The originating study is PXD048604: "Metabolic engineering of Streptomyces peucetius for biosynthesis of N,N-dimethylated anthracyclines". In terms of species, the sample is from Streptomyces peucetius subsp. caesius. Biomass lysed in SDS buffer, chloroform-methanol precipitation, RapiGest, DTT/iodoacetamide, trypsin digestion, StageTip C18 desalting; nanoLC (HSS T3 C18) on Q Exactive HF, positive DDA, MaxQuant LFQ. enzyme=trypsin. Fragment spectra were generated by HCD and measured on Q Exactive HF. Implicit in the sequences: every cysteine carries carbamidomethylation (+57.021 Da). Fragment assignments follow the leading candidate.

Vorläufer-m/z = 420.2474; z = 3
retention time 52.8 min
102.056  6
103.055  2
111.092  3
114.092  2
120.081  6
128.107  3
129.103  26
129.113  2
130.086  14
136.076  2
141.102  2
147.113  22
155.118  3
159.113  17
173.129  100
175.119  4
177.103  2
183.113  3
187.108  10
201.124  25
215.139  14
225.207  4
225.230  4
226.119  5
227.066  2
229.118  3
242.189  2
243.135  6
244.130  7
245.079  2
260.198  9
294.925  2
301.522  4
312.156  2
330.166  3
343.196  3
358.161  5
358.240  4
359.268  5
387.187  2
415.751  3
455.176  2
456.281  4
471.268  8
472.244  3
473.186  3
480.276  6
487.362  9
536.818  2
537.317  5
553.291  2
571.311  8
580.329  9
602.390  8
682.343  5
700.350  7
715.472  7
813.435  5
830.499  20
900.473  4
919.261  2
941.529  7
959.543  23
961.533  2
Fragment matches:
147.11 → y1 +K
260.20 → y2 +L
359.27 → y3 +V
487.36 → y4 +K
602.39 → y5 +D
715.47 → y6 +L
358.24 → y6(2+)
830.50 → y7 +D
415.75 → y7(2+)
959.54 → y8 +E
480.28 → y8(2+)
536.82 → y9(2+) +L
580.33 → y10(2+) +S
187.11 → b2 +VS
900.47 → b8
129.10 → y1-H2O
130.09 → y1-NH3
242.19 → y2-H2O
941.53 → y8-H2O
471.27 → y8-H2O(2+)
159.11 → a2
312.16 → internal-SLE-H2O
330.17 → internal-SLE
343.20 → internal-DKV
358.16 → internal-LED
456.28 → internal-LDKV
472.24 → internal-DLDK
473.19 → internal-EDLD
102.06 → Imm-E
Match: VSLEDLDKVLK, probability 0.99
Modifications: none
Formula: C56H99N13O19
Theoretical neutral mass: 1257.7180 Da
Precursor mass error: +1.9 ppm
Share of listed intensity explained: 49%
Bond coverage: 10 of 10
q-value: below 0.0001
Source protein: Translation initiation factor IF-2 (infB, A0ABY6IDD9)
Location: 807-817
Precursor neutral mass: 1257.720 Da